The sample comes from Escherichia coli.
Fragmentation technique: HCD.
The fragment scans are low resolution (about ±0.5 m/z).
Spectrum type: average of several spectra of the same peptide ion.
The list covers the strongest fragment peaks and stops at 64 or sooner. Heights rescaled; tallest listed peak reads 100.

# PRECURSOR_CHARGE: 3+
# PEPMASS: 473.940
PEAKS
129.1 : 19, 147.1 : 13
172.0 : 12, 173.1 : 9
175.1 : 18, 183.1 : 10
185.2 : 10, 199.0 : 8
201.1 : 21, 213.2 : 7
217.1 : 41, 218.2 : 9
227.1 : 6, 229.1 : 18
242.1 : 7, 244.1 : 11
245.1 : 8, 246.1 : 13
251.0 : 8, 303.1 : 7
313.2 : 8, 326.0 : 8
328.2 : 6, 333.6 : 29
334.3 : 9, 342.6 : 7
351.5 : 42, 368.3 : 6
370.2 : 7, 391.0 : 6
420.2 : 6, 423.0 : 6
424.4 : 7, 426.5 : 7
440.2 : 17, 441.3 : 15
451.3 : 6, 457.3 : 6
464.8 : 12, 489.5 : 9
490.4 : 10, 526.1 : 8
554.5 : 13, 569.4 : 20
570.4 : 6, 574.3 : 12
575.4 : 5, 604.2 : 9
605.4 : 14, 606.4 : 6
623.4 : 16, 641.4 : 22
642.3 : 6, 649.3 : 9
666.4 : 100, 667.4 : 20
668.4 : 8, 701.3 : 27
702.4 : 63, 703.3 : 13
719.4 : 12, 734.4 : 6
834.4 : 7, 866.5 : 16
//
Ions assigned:
175.1 → y1
303.1 → y2
333.6 → y5^2+
370.2 → b4
426.5 → b9^2+
440.2 → y3
490.4 → y8^2+
526.1 → y9^2+
554.5 → b6
569.4 → y4
570.4 → y4 isotope
623.4 → b12^2+ or b7-H2O
641.4 → b7
642.3 → b7 isotope
649.3 → y5-NH3
666.4 → y5
667.4 → y5 isotope
866.5 → y7
Best candidate: KGLAALSLPEHQR, confident
Modifications: none | Matched intensity: 37% | Bond coverage: 9 of 12 | Protein: Zinc chaperone YeiR (yeiR, P33030) | Location: 215-227 | Taxon: Escherichia coli | Stretches of unproven order: K1-A4